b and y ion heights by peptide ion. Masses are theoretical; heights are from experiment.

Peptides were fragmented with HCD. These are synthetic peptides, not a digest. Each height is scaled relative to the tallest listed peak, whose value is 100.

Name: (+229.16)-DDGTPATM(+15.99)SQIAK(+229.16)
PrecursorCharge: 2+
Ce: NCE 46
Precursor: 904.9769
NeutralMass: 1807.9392
mzs: [345.197,376.276,447.313,460.224,517.246,560.397,618.293,688.456,715.346,775.488,786.383,887.431]
intensities: [55,68,68,100,44,25,65,15,5,13,21,10]
ion: ["b1","y1","y2","b2","b3","y3","b4","y4","b5","y5","b6","b7"]

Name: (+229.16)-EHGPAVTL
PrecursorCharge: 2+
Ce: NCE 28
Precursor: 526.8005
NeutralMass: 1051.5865
mzs: [132.102,233.150,325.677,332.218,347.698,359.213,361.195,410.729,461.253,496.272,500.308,553.293,557.329,721.383,820.451]
intensities: [3,28,11,3,5,3,100,74,33,21,3,17,4,13,20]
ion: ["y1","y2","b4^2","y3","y7^2","b1","b5^2","b6^2","b7^2","b2","y5","b3","y6","b5","b6"]

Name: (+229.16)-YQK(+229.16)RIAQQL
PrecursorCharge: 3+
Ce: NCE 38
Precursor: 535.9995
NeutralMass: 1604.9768
mzs: [132.102,393.234,439.779,609.890,673.919]
intensities: [100,100,100,100,100]
ion: ["y1","b1","b3^2","b6^2","b7^2"]

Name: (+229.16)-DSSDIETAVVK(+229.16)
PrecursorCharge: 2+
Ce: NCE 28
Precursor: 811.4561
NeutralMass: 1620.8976
mzs: [345.197,376.276,432.229,475.344,519.261,574.413,634.288,645.450,746.497,747.372,875.540,876.415,977.462,988.624,1147.568,1190.683,1246.636,1277.715]
intensities: [34,100,13,52,8,23,96,17,32,25,25,27,12,45,29,5,32,10]
ion: ["b1","y1","b2","y2","b3","y3","b4","y4","y5","b5","y6","b6","b7","y7","b9","y9","b10","y10"]

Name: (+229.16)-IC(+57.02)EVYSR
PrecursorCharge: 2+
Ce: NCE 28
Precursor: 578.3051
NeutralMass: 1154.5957
mzs: [175.119,262.151,343.254,425.214,503.285,524.283,632.328,653.325,731.396,813.356,894.459,981.491]
intensities: [100,9,56,7,14,74,84,7,63,51,39,25]
ion: ["y1","y2","b1","y3","b2","y4","b3","y5","b4","y6","b5","b6"]

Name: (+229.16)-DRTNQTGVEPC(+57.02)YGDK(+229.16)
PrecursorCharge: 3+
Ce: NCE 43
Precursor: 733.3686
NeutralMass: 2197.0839
mzs: [251.153,301.677,345.197,358.698,376.276,422.727,436.213,473.251,484.739,491.303,501.762,548.324,551.296,615.817,664.344,711.387,716.389,744.359,844.447,854.402,871.418,927.454,945.495,968.471,1002.517,1101.585,1230.628]
intensities: [3,2,16,9,100,10,2,12,10,17,89,78,30,38,6,49,7,5,4,4,24,4,2,36,20,7,8]
ion: ["b2^2","b3^2","b1","b4^2","y1","b5^2","y5^2","b6^2","y6^2","y2","b7^2","y3","b8^2","b9^2","b10^2","y4","b4","b11^2","b5","b13^2","y5","y14^2","b6","y6","b7","b8","b9"]